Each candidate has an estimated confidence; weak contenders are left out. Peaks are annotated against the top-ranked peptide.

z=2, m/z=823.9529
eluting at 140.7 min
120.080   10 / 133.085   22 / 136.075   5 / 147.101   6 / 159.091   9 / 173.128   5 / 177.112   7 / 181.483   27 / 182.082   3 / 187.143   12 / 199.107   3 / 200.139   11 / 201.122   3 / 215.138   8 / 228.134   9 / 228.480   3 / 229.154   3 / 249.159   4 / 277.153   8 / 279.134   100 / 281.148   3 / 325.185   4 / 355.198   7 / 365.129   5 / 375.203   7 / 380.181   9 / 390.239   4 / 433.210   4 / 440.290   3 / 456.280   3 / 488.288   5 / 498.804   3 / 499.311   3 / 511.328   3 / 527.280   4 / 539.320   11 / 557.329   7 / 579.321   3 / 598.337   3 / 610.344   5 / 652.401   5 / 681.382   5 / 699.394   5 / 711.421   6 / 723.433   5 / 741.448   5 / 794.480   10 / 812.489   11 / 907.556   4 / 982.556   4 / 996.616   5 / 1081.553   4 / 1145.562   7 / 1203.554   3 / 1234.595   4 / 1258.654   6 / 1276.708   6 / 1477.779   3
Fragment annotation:
| m/z | ion |
|---|---|
| 182.082 | y1 |
| 279.134 | y2 |
| 380.181 | y3 |
| 215.138 | b2 |
| 557.329 | b6 |
| 741.448 | b8 |
| 812.489 | b9 |
| 996.616 | b11 |
| 433.210 | y4-H2O |
| 355.198 | b4-H2O |
| 539.320 | b6-H2O |
| 652.401 | b7-H2O |
| 723.433 | b8-H2O |
| 794.480 | b9-H2O |
| 907.556 | b10-H2O |
| 187.143 | a2 |
| 173.128 | internal-IS-CO |
| 199.107 | internal-TP |
| 201.122 | internal-IS |
| 136.075 | imm Y |
What it could be: {"TISALAIAALAEAATPY": "confident"}
Matched intensity: 49% | Backbone bonds with an ion: 8 of 16 | Protein: Splicing factor 3B subunit 1 (SF3B1, O75533) | Location: 703-719 | Organism: Homo sapiens | Measured neutral mass: 1645.891 Da | Termini: one end was not made by the enzyme | Stretches of unproven order: T1-I2, S3-A6, I7-A8, L10-A11, E12-A14

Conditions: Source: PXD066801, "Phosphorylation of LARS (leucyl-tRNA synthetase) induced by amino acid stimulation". Species: Homo sapiens. Proteins were digested with trypsin. Measurements were performed with Orbitrap Eclipse as the instrument.